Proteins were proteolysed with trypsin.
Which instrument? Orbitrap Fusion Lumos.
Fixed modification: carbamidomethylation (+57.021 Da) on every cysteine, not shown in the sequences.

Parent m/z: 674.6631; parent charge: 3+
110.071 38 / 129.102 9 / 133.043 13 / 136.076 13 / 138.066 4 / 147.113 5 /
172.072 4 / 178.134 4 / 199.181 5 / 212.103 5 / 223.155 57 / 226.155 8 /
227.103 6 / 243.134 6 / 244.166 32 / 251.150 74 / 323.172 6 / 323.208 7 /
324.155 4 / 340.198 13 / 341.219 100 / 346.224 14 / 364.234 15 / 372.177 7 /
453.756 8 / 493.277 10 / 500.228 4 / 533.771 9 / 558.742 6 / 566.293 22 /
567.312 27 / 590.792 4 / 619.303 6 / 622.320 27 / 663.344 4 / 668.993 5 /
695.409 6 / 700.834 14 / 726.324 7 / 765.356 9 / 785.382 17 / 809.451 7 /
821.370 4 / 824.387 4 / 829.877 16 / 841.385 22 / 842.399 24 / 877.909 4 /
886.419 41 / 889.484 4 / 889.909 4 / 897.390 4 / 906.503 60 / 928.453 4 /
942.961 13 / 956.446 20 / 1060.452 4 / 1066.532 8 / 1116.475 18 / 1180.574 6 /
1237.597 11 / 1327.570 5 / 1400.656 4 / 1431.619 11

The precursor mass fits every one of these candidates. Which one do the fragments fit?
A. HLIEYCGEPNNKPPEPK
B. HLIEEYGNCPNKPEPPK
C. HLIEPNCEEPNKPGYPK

B, namely HLIEEYGNCPNKPEPPK.

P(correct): 0.99
Interpreted peaks: imm H 110.071, y1-H2O 129.102, imm C(cam) 133.043, imm Y 136.076, y1 147.113, int(GN) 172.072, int(PN) 212.103, a2 223.155, y2-H2O 226.155, int(PE) 227.103, int(IE) 243.134, y2 244.166, b2 251.150, y3-H2O 323.208, int(PEP) 324.155, int(PNK) 340.198, y3 341.219, b3-H2O 346.224, b3 364.234, int(IEE) 372.177, y8++ 453.756, b4 493.277, int(CPNK) 500.228, y9++ 533.771, b9++ 558.742, int(PNKPE) 566.293, y5 567.312, y10++ 590.792, y11++ 619.303, b5 622.320, int(PNKPEP) 663.344, precursor-NH3+++ 668.993, y6 695.409, y12++ 700.834, y13++ 765.356, b6 785.382, y7 809.451, y14-NH3++ 821.370, b7-H2O 824.387, y14++ 829.877, b14++ 841.385, b7 842.399, y15-NH3++ 877.909, y15++ 886.419, y8-NH3 889.484, b15++ 889.909, y8 906.503, a8 928.453, y16++ 942.961, b8 956.446, y9 1066.532, b9 1116.475, y10 1180.574, y11 1237.597, b11 1327.570, y12 1400.656